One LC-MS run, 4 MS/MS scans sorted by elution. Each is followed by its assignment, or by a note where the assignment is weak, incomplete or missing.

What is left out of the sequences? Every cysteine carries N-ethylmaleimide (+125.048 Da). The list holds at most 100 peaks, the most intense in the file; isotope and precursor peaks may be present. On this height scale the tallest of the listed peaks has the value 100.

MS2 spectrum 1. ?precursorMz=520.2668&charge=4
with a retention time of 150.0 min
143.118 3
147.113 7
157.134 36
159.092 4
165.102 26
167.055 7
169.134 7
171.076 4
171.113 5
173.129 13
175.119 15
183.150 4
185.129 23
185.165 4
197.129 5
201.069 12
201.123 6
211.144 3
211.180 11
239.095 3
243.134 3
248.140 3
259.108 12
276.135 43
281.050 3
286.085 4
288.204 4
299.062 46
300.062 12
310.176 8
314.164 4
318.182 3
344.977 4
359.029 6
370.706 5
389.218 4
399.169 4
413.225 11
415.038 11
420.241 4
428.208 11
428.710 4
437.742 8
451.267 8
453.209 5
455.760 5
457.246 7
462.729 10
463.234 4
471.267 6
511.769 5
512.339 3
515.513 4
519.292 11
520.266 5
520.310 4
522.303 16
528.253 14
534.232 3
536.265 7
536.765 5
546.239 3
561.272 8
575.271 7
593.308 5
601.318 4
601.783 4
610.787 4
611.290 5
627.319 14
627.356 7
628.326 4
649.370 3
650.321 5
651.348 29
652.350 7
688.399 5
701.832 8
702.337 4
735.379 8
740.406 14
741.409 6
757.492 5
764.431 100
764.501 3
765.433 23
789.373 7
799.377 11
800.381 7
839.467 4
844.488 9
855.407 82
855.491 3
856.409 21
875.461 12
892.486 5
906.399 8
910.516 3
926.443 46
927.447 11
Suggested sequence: QSPTHLSDGPFAVLVDHTR via the M+1 peak 95%
Fragment matches: 175.119 -> y1+, 276.135 -> b5++, 314.164 -> y5++, 370.706 -> y6++, 413.225 -> y3+, 420.241 -> y7++, 453.209 -> b9-H2O++, 455.760 -> y8++, 515.513 -> parent-H2O++++, 528.253 -> y4+, 534.232 -> b5-NH3+, 575.271 -> b11-H2O++, 610.787 -> b12-H2O++, 611.290 -> b12-H2O++ 13C, 627.319 -> y5+, 628.326 -> y5+ 13C, 740.406 -> y6+, 741.409 -> y6+ 13C, 839.467 -> y7+, 906.399 -> b9-NH3+, 910.516 -> y8+

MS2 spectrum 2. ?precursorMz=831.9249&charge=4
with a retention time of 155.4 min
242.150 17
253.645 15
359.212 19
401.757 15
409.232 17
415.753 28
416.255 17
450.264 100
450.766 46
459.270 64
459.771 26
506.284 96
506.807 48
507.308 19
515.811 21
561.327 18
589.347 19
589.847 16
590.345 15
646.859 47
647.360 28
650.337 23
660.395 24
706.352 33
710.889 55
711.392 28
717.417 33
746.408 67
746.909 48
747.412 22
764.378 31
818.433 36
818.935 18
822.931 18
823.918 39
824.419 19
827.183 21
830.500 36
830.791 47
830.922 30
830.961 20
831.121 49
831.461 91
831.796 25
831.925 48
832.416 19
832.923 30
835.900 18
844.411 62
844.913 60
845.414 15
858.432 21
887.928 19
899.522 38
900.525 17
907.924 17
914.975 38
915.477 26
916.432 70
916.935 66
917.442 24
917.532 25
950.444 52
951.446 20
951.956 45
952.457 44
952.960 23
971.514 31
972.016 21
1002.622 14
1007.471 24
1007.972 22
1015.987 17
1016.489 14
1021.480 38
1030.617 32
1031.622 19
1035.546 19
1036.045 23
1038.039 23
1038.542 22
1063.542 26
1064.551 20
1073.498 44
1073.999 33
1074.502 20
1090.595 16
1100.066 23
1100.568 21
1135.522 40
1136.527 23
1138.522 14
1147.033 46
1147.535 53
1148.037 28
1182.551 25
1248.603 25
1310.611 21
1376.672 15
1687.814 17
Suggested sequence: HRAPVVGISIFDQAGSPVDQLNAGENGSPPHR via the M+2 peak 99%
Fragment matches: 242.150 -> QL internal, 253.645 -> y4++, 359.212 -> b7++, 409.232 -> y3+, 415.753 -> b8++, 416.255 -> b8++ 13C, 450.264 -> b9-H2O++, 450.766 -> b9-H2O++ 13C, 459.270 -> b9++, 459.771 -> b9++ 13C, 506.284 -> y4+, 506.807 -> b10-H2O++, 507.308 -> b10-H2O++ 13C, 515.811 -> b10++, 561.327 -> b5+, 589.347 -> b11++, 589.847 -> b11++ 13C, 590.345 -> b11++ 13C2, 646.859 -> b12++, 647.360 -> b12++ 13C, 650.337 -> y6+, 660.395 -> b6+, 710.889 -> b13++, 711.392 -> b13++ 13C, 717.417 -> b7+, 746.408 -> b14++, 746.909 -> b14++ 13C, 747.412 -> b14++ 13C2, 764.378 -> y7+, 818.433 -> b16++, 818.935 -> b16++ 13C, 835.900 -> y16-NH3++, 844.411 -> y16++, 844.913 -> y16++ 13C, 845.414 -> y16++ 13C2, 887.928 -> y17++, 899.522 -> b9-H2O+, 900.525 -> b9-H2O+ 13C, 907.924 -> y18-NH3++, 916.432 -> y18++, 916.935 -> y18++ 13C, 917.442 -> y18++ 13C2, 917.532 -> b9+, 950.444 -> y9+, 951.446 -> y9+ 13C, 951.956 -> y19++, 952.457 -> y19++ 13C, 952.960 -> y19++ 13C2, 1002.622 -> a10+, 1007.471 -> y20-NH3++, 1007.972 -> y20-NH3++ 13C, 1015.987 -> y20++, 1016.489 -> y20++ 13C, 1021.480 -> y10+, 1030.617 -> b10+, 1031.622 -> b10+ 13C, 1038.039 -> b20++, 1038.542 -> b20++ 13C, 1073.498 -> y21++, 1073.999 -> y21++ 13C, 1074.502 -> y21++ 13C2, 1135.522 -> y11+, 1136.527 -> y11+ 13C, 1138.522 -> y22-NH3++, 1147.033 -> y22++, 1147.535 -> y22++ 13C, 1148.037 -> y22++ 13C2, 1248.603 -> y12+, 1376.672 -> y13+, 1687.814 -> y16+

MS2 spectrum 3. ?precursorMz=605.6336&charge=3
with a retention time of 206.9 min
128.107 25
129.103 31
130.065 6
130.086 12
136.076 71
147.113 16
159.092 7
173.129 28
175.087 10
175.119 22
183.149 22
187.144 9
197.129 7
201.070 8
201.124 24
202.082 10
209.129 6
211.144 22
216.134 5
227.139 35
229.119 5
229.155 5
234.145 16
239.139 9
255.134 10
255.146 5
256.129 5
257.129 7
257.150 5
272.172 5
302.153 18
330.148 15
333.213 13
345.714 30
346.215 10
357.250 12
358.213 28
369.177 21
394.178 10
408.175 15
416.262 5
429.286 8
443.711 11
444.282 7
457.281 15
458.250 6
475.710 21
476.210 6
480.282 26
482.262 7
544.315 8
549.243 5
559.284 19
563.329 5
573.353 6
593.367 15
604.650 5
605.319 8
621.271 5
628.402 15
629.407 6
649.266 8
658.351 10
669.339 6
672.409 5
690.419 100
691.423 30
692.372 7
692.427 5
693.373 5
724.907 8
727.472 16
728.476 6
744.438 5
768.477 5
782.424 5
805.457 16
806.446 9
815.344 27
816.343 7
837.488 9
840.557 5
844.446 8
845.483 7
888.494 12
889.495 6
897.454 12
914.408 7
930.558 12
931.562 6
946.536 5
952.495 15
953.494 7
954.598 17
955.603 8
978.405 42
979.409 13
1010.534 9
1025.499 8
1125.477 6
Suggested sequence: (+26)-M(ox)GVKECYFPIFVSK 85%; alternatively something else 15%
Fragment matches: 129.103 -> y1-H2O+, 130.086 -> y1-NH3+, 136.076 -> Imm-Y, 147.113 -> y1+, 216.134 -> y2-H2O+, 234.145 -> y2+, 302.153 -> a3+, 330.148 -> b3+, 333.213 -> y3+, 345.714 -> y6++, 346.215 -> y6++ 13C, 358.213 -> FPI internal, 408.175 -> b6++, 457.281 -> PIFV internal, 480.282 -> y4+, 544.315 -> PIFVS internal, 593.367 -> y5+, 649.266 -> KECY internal, 672.409 -> y6-H2O+, 690.419 -> y6+, 691.423 -> y6+ 13C, 692.427 -> y6+ 13C2, 815.344 -> b6+, 816.343 -> b6+ 13C, 837.488 -> y7+, 914.408 -> b7-CH4SO+, 978.405 -> b7+, 979.409 -> b7+ 13C, 1125.477 -> b8+

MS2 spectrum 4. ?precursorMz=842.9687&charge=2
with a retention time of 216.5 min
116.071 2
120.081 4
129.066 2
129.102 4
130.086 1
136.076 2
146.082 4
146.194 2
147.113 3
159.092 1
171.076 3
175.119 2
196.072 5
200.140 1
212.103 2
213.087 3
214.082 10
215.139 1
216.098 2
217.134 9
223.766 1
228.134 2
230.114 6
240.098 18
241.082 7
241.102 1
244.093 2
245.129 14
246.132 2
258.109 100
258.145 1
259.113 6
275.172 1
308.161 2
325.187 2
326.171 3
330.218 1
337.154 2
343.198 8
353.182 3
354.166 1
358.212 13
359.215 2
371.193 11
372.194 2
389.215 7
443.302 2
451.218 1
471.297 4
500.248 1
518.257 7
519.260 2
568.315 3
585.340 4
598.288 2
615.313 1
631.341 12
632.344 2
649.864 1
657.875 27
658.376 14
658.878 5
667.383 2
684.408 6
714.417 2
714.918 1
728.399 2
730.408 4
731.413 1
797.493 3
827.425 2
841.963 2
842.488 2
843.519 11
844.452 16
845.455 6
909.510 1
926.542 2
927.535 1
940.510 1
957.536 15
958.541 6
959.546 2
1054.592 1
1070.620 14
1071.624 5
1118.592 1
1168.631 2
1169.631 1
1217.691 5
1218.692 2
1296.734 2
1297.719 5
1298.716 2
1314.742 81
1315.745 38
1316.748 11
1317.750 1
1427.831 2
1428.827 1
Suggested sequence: (ac)-TNIPFLLNVLENQK 55%; alternatively something else 45%
Fragment matches: 116.071 -> a1+, 120.081 -> Imm-F, 129.102 -> y1-H2O+, 130.086 -> y1-NH3+, 147.113 -> y1+, 200.140 -> NI-CO internal, 216.098 -> EN-CO internal, 217.134 -> PF-CO internal, 228.134 -> NI internal, 230.114 -> a2+, 240.098 -> b2-H2O+, 241.082 -> b2-NH3+, 241.102 -> b2-H2O+ 13C, 244.093 -> EN internal, 245.129 -> PF internal, 246.132 -> PF internal 13C, 258.109 -> b2+, 258.145 -> y2-NH3+, 259.113 -> b2+ 13C, 275.172 -> y2+, 325.187 -> NIP internal, 343.198 -> a3+, 353.182 -> b3-H2O+, 354.166 -> b3-NH3+, 358.212 -> IPF internal, 359.215 -> IPF internal 13C, 371.193 -> b3+, 372.194 -> b3+ 13C, 389.215 -> y3+, 451.218 -> b4-NH3+, 471.297 -> IPFL internal, 500.248 -> y4-H2O+, 518.257 -> y4+, 519.260 -> y4+ 13C, 585.340 -> PFLLN internal, 598.288 -> b5-NH3+, 615.313 -> b5+, 631.341 -> y5+, 632.344 -> y5+ 13C, 657.875 -> y11++, 658.376 -> y11++ 13C, 658.878 -> y11++ 13C2, 684.408 -> PFLLNV internal, 714.417 -> y12++, 714.918 -> y12++ 13C, 728.399 -> b6+, 730.408 -> y6+, 731.413 -> y6+ 13C, 827.425 -> y7-NH3+, 940.510 -> y8-NH3+, 957.536 -> y8+, 958.541 -> y8+ 13C, 959.546 -> y8+ 13C2, 1054.592 -> b9+, 1070.620 -> y9+, 1071.624 -> y9+ 13C, 1217.691 -> y10+, 1218.692 -> y10+ 13C, 1297.719 -> y11-NH3+, 1298.716 -> y11-NH3+ 13C, 1314.742 -> y11+, 1315.745 -> y11+ 13C, 1316.748 -> y11+ 13C2, 1317.750 -> y11+ 13C3, 1427.831 -> y12+, 1428.827 -> y12+ 13C

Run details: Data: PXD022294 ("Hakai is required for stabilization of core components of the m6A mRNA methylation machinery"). organism=Drosophila melanogaster. Sample details: strain: S2R+; material: cells; genotype: control knockdown (lacZ dsRNA). Protease used: trypsin. Acquisition: HCD on Q Exactive Plus.